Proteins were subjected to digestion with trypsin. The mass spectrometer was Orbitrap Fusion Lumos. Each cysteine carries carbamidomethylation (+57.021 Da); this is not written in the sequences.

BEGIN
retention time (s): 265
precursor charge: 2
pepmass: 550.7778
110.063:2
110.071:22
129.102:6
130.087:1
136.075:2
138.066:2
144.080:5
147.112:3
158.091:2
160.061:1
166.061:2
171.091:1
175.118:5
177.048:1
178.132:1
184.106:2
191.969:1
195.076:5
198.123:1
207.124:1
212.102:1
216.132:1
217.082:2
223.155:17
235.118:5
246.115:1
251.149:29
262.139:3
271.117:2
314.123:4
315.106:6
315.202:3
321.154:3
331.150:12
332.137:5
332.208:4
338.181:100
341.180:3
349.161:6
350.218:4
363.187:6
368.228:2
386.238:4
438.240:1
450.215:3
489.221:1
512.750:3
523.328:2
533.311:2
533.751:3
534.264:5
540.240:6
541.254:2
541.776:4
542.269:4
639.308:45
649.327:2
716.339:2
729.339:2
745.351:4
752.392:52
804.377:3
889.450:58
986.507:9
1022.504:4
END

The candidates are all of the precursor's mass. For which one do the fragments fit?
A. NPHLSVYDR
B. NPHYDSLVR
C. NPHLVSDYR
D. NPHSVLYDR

Option: C; peptide: NPHLVSDYR. Matched b and y ions: 7 for A, 6 for B, 9 for C and 6 for D.

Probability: 99%
Peak annotations: y1 at 175.118 | y2 at 338.181 | y4 at 540.240 | y5 at 639.308 | y6 at 752.392 | y7 at 889.450 | y8 at 986.507 | b2 at 212.102 | b3 at 349.161 | y1-NH3 at 158.091 | y2-NH3 at 321.154 | b2-NH3 at 195.076 | b3-H2O at 331.150 | b3-NH3 at 332.137 | a2 at 184.106 | precursor-H2O 2+ at 541.776 | precursor-NH3 2+ at 542.269 | int. PH-CO at 207.124 | int. HL-CO at 223.155 | int. PH at 235.118 | int. HL at 251.149 | int. HLV at 350.218 | int. PHLVSD at 649.327 | Imm-H at 110.071 | Imm-Y at 136.075